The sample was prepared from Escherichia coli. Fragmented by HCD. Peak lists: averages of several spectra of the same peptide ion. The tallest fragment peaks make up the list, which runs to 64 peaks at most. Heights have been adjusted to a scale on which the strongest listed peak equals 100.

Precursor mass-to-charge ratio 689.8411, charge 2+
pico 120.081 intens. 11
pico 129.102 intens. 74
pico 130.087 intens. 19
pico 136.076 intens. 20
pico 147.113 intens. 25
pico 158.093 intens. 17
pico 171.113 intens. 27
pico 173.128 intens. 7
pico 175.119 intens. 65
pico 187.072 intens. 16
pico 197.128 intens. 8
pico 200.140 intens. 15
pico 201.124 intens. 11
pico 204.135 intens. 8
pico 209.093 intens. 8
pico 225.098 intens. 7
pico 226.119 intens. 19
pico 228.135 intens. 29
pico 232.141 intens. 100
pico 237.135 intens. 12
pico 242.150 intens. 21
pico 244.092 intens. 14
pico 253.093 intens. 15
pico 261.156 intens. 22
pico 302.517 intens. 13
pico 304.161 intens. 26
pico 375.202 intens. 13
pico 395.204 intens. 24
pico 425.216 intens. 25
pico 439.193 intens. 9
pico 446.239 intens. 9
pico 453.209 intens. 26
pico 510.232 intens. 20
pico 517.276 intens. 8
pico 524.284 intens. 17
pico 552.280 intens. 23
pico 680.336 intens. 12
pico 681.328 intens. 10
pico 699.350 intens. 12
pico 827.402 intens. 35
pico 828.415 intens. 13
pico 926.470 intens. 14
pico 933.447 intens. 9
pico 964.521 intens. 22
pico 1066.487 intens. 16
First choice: ISDHVFYANANK - very high
Elemental formula: C62H91N17O19; Cleavages seen: 8 of 11; Source protein: Putrescine-binding periplasmic protein PotF (potF, P31133); Position in protein: 308-319; Order not shown by the fragments: I1-S2, D3-H4, N9-A10
Peaks accounted for:
pico 120.081 intens. 11 imm. F
pico 129.102 intens. 74 y1-H2O+
pico 130.087 intens. 19 y1-NH3+
pico 136.076 intens. 20 imm. Y
pico 147.113 intens. 25 y1+
pico 158.093 intens. 17 ?
pico 171.113 intens. 27 ?
pico 173.128 intens. 7 a2+
pico 175.119 intens. 65 ?
pico 187.072 intens. 16 ?
pico 197.128 intens. 8 ?
pico 200.140 intens. 15 ?
pico 201.124 intens. 11 b2+
pico 204.135 intens. 8 ?
pico 209.093 intens. 8 ?
pico 225.098 intens. 7 ?
pico 226.119 intens. 19 ?
pico 228.135 intens. 29 ?
pico 232.141 intens. 100 ?
pico 237.135 intens. 12 ?
pico 242.150 intens. 21 ?
pico 244.092 intens. 14 ?
pico 253.093 intens. 15 ?
pico 261.156 intens. 22 y2+
pico 302.517 intens. 13 ?
pico 304.161 intens. 26 ?
pico 375.202 intens. 13 ?
pico 395.204 intens. 24 ?
pico 425.216 intens. 25 a4+
pico 439.193 intens. 9 int. SDHV
pico 446.239 intens. 9 y4+
pico 453.209 intens. 26 b4+
pico 510.232 intens. 20 ?
pico 517.276 intens. 8 y5+
pico 524.284 intens. 17 a5+
pico 552.280 intens. 23 b5+
pico 680.336 intens. 12 y6+
pico 681.328 intens. 10 precursor-NH3++
pico 699.350 intens. 12 b6+
pico 827.402 intens. 35 y7+
pico 828.415 intens. 13 y7+ isotope
pico 926.470 intens. 14 y8+
pico 933.447 intens. 9 b8+
pico 964.521 intens. 22 ?
pico 1066.487 intens. 16 ?